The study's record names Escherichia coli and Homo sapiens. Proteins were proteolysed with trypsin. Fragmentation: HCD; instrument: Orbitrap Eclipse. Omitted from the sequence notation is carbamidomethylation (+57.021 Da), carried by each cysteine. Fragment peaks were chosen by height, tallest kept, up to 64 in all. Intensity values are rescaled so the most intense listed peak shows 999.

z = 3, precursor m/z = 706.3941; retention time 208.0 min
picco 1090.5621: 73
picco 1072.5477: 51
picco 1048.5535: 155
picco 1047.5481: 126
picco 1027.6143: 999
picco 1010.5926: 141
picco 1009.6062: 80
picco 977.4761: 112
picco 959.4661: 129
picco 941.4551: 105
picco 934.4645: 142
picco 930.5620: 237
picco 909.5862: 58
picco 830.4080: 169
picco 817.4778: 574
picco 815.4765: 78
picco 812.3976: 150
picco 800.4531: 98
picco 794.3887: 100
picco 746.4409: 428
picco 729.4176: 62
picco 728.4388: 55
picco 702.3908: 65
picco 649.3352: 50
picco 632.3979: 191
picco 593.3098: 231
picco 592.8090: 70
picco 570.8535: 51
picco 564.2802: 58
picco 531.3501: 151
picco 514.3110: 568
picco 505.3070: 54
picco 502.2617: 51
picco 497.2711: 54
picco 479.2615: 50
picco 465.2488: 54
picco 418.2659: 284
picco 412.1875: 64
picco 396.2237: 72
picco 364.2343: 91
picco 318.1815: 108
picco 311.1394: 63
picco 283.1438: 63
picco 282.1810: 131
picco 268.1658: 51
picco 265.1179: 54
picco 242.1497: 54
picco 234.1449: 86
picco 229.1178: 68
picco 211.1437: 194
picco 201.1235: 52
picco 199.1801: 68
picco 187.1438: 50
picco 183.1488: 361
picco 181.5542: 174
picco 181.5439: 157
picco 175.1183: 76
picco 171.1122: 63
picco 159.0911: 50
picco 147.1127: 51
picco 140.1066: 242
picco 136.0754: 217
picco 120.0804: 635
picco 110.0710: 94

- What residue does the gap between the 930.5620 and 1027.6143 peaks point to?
  Spacing 97.0523 -> proline (P), residue mass 97.0528.

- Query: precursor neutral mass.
  2116.160 Da, from (m/z − 1.00728) × 3.

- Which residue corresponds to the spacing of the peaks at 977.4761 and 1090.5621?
  A residue mass of 113.0841, that of leucine or isoleucine (L/I), matches the observed gap of 113.0860.

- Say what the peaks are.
  147.11 y(1)+ | 234.14 y(2)+ | 418.27 y(3)+ | 531.35 y(4)+ | 632.40 y(5)+ | 746.44 y(6)+ | 817.48 y(7)+ | 930.56 y(8)+ | 1027.61 y(9)+ | 514.31 y(9)++ | 570.85 y(10)++ | 171.11 b(2)+ | 318.18 b(3)+ | 465.25 b(4)+ | 830.41 b(7)+ | 977.48 b(8)+ | 1090.56 b(9)+ | 201.12 y(3)-NH3++ | 729.42 y(6)-NH3+ | 800.45 y(7)-NH3+ | 1009.61 y(9)-H2O+ | 1010.59 y(9)-NH3+ | 505.31 y(9)-H2O++ | 649.34 b(6)-H2O+ | 812.40 b(7)-H2O+ | 959.47 b(8)-H2O+ | 1072.55 b(9)-H2O+ | 183.15 LP-CO internal | 211.14 LP internal | 265.12 TY internal | 282.18 PLA internal | 283.14 YF-CO internal | 311.14 YF internal | 396.22 PLAN internal | 412.19 TYF internal | 497.27 PLANT internal | 120.08 imm(F) | 136.08 imm(Y)

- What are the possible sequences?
    LGFFTTYFLPLANTLK(+56.03)SK: 90%

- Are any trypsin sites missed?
  Zero.

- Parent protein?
  RRP12-like protein (RRP12, Q5JTH9, Homo sapiens), residues 582 to 599.

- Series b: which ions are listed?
  b2, b3, b4, b7, b8 and b9.